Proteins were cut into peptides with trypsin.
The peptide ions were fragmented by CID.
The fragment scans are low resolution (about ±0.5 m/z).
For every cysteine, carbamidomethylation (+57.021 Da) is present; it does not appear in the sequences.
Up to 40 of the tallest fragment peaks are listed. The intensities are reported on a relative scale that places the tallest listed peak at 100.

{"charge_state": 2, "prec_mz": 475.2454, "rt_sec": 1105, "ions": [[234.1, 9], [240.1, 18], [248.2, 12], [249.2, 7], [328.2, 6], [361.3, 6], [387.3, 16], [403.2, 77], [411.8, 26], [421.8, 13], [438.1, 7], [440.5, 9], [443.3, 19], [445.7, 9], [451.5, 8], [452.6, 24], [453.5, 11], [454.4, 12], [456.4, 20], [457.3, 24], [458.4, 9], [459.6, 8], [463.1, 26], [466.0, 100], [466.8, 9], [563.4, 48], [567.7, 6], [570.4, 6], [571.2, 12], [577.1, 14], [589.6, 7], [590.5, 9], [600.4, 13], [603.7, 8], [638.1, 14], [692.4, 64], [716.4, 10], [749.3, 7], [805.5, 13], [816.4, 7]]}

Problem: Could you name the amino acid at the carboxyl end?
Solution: Lysine [K].

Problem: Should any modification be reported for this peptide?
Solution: No, none.

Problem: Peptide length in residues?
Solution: It contains 9 residues.

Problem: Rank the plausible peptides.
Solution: GSIESEISK
Assignment confidence: 99%
Other candidates: none in contention

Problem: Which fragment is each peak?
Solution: y2 234.1 | y5 563.4 | y6 692.4 | y7 805.5 | y7 2+ 403.2 | b4 387.3 | b7 716.4 | b3-H2O 240.1 | parent-H2O 2+ 466.0

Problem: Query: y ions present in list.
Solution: y2, y5, y6 and y7.

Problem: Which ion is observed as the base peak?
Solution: That peak, m/z 466.0, is parent-H2O 2+: the whole peptide after loss of water.

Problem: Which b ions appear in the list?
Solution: b4 and b7.

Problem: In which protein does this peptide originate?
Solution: Uncharacterized protein YbcI (ybcI, O34380), residues 6 to 14.